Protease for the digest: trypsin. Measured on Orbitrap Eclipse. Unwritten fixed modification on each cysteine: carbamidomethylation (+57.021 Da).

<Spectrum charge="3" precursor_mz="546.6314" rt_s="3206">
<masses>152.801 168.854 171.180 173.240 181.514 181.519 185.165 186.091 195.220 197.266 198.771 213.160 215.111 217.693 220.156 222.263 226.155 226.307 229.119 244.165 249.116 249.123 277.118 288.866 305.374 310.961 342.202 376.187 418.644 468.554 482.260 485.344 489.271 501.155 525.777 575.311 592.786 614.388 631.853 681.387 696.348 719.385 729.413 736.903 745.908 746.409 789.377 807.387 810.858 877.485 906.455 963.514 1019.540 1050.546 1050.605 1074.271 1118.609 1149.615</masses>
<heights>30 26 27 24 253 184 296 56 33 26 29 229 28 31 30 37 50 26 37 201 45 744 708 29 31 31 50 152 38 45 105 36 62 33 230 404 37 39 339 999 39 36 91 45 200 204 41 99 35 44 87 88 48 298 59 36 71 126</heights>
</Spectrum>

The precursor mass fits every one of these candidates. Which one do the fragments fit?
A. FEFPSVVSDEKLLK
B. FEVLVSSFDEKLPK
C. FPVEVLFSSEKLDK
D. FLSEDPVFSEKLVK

Candidate B: FEVLVSSFDEKLPK. The b and y ion matches total 3 for A, 16 for B, 2 for C and 1 for D.

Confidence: 99%
Identified fragments: 244.17 [y2]; 485.34 [y4]; 614.39 [y5]; 729.41 [y6]; 963.51 [y8]; 482.26 [y8^2+]; 1050.55 [y9]; 525.78 [y9^2+]; 1149.62 [y10]; 575.31 [y10^2+]; 631.85 [y11^2+]; 681.39 [y12^2+]; 745.91 [y13^2+]; 277.12 [b2]; 376.19 [b3]; 489.27 [b4]; 226.16 [y2-18]; 736.90 [y13-18^2+]; 249.12 [a2]; 185.17 [int VL-28]; 213.16 [int VL]; 229.12 [int EV]; 342.20 [int EVL]; 746.41 [y13^2+ isotope]